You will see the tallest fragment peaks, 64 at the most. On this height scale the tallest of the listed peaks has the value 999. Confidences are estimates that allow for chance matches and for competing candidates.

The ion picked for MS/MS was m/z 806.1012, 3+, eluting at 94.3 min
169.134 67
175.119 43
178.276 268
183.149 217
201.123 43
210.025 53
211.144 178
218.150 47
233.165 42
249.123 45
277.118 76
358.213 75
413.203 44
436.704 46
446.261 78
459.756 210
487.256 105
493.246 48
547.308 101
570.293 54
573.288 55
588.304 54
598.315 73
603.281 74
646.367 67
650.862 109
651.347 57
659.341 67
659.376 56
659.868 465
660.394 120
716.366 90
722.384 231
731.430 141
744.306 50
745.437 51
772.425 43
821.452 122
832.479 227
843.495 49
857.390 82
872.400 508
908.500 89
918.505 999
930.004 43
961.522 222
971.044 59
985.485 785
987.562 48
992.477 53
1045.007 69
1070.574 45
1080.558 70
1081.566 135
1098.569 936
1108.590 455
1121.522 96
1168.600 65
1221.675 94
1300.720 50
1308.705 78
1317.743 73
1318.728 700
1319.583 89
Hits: {"KLSDEPSDIIPLFETAITQ(+0.98)VAK": 0.95}
Monoisotopic mass: 2415.2785 Da
Error: +1.4 ppm
Bonds covered: 13 of 21
Species: Saccharomyces cerevisiae
Measured neutral mass: 2415.282 Da
Labelled peaks: 183.15 is int. IP-28, 201.12 is y2-17, 211.14 is int. IP, 218.15 is y2, 249.12 is int. FE-28, 277.12 is int. FE, 358.21 is int. PLF, 413.20 is int. PSDI, 436.70 is b8^2, 446.26 is y4, 487.26 is int. PLFE, 493.25 is b9^2, 547.31 is y5, 573.29 is b5, 588.30 is int. PLFET, 598.32 is b11^2, 650.86 is y12-18^2, 659.34 is int. PLFETA, 659.87 is y12^2, 660.39 is y6, 731.43 is y7, 821.45 is y15-18^2, 832.48 is y8, 872.40 is b8, 961.52 is y9, 985.49 is b9, 1070.57 is a10, 1080.56 is b10-18, 1098.57 is b10, 1108.59 is y10, 1221.68 is y11, 1300.72 is y12-18, 1308.71 is b12, 1318.73 is y12

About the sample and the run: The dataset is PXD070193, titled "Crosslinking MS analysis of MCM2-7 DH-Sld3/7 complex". The sample originates from Saccharomyces cerevisiae. Sample conditions: run type: fraction series; material: purified MCM2-7 double hexamer-Sld3/Sld7 protein complex; treatment: BS3 crosslinking; dose: 5 mM BS3; extract: tryptic peptides, size exclusion enriched crosslinked peptides; fraction: SEC fraction 8. Enzymatic digestion was performed using trypsin. The instrument in this experiment was Orbitrap Fusion Lumos.